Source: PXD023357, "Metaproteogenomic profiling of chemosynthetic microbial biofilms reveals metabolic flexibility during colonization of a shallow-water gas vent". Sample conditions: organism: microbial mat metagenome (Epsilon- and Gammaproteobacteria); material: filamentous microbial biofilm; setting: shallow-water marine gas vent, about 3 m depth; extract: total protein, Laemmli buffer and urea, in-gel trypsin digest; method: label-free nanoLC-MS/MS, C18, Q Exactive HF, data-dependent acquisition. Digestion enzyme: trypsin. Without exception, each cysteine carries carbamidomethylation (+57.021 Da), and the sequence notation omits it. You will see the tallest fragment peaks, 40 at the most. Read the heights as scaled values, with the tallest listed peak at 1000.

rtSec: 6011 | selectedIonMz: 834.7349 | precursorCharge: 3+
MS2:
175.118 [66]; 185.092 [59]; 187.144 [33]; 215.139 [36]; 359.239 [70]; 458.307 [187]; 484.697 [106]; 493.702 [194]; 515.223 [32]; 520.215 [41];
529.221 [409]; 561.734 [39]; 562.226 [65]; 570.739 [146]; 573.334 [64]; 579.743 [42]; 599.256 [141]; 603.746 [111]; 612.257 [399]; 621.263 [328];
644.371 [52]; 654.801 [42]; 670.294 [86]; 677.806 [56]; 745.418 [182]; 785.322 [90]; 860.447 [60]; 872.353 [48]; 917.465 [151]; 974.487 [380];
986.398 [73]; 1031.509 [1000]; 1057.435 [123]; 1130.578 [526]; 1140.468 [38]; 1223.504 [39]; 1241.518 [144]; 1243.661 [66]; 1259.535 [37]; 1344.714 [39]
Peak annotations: nothing assigned
Best match: no confident match